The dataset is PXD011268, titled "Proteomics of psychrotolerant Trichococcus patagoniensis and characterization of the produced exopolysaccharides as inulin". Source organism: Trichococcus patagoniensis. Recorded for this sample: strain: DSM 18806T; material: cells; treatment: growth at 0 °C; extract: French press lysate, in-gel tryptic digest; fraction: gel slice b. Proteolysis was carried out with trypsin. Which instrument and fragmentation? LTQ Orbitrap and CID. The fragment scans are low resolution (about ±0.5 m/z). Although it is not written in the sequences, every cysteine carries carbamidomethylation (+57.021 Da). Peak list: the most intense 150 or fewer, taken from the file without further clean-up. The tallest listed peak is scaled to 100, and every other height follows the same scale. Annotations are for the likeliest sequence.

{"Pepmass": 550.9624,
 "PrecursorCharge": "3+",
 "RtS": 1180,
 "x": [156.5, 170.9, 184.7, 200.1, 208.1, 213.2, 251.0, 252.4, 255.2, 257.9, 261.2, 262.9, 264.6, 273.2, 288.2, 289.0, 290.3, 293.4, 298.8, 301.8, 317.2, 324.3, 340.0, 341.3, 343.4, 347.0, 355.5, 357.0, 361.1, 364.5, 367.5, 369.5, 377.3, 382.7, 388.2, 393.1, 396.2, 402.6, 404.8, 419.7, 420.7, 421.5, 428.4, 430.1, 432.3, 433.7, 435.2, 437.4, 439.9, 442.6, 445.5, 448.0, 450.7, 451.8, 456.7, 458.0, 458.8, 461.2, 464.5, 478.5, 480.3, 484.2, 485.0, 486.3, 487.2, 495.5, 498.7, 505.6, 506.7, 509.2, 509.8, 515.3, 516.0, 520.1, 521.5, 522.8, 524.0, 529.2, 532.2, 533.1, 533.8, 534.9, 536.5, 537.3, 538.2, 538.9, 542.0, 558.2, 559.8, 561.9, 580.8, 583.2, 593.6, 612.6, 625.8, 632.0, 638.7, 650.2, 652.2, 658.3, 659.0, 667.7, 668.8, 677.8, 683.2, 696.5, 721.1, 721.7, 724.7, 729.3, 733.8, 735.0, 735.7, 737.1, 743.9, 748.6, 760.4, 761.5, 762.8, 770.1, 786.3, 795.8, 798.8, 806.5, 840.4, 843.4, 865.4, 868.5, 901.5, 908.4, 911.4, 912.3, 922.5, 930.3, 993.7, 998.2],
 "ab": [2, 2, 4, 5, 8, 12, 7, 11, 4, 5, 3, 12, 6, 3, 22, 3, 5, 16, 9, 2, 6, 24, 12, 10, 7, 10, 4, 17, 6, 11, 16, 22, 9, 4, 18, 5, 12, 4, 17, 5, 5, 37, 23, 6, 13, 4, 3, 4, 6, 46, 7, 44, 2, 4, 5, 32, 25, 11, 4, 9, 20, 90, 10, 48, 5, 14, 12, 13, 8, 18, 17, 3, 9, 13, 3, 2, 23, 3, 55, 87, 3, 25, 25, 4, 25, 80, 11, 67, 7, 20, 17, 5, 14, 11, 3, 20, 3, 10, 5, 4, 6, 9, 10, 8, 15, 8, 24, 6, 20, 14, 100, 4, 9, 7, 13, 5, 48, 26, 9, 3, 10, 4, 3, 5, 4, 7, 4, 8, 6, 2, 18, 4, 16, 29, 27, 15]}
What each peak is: 317.2 is y3 +VAK | 388.2 is y4 +A | 558.2 is y6 +GI | 404.8 is y8(2+) +SY | 865.4 is y9 +G | 922.5 is y10 +G | 561.9 is y12(2+) +EA | 683.2 is y14(2+) +DK | 733.8 is y15(2+) +T | 529.2 is b5 | 658.3 is b6 +E | 729.3 is b7 +A | 786.3 is b8 +G | 843.4 is b9 +G | 930.3 is b10 +S | 667.7 is b14(2+)
Best candidate: LATDKEAGGSYGIAVAK [99%]
Mods: none | Chemical formula: C72H119N19O25 | Monoisotopic mass: 1649.8625 Da | Share of listed intensity explained: 17% | Backbone bonds with an ion: 11 of 16 | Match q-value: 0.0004 | Protein's organism: Trichococcus patagoniensis | Observed mass: 1649.865 Da